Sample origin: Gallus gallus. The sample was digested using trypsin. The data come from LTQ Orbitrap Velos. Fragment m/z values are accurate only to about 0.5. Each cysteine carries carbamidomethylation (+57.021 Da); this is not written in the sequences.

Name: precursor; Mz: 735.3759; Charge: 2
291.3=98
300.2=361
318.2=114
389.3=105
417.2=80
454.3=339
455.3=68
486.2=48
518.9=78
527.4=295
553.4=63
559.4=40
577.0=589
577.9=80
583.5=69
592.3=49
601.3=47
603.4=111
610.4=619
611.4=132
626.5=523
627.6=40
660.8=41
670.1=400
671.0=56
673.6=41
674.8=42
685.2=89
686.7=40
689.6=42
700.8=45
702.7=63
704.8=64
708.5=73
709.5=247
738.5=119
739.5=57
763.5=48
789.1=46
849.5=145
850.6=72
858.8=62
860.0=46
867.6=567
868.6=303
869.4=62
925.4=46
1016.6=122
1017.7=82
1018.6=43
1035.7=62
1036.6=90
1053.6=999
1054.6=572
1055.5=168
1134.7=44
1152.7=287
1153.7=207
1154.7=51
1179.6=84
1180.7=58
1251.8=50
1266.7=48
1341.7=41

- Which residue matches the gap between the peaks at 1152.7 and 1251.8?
  The match is valine (V): gap 99.1, residue mass 99.1.

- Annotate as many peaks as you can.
  291.3 = y3, 454.3 = y4, 553.4 = y5, 610.4 = y6, 738.5 = y7, 867.6 = y8, 1053.6 = y9, 527.4 = y9++, 1152.7 = y10, 577.0 = y10++, 1251.8 = y11, 626.5 = y11++, 670.1 = y12++, 318.2 = b3, 417.2 = b4, 603.4 = b5, 1016.6 = b9, 1179.6 = b10, 1266.7 = b11, 592.3 = y6-H2O, 849.5 = y8-H2O, 1035.7 = y9-H2O, 1036.6 = y9-NH3, 1134.7 = y10-H2O, 300.2 = b3-H2O, 389.3 = a4, 455.3 = y4 iso1, 611.4 = y6 iso1, 739.5 = y7 iso1, 868.6 = y8 iso1, 1017.7 = b9 iso1, 1054.6 = y9 iso1, 1153.7 = y10 iso1, 1180.7 = b10 iso1

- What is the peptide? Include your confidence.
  {"MSVVWEKGVYSGK": "very strong, 99%"}

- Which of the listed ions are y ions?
  y3, y4, y5, y6, y7, y8, y9, y10, y11 and y12.

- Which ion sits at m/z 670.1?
  The peak at m/z 670.1 is y12++: the last 12 residues (SVVWEKGVYSGK), charge 2+.

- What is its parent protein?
  Dihydropyrimidinase (DPYS, A0A8V0YK52), residues 401 to 413.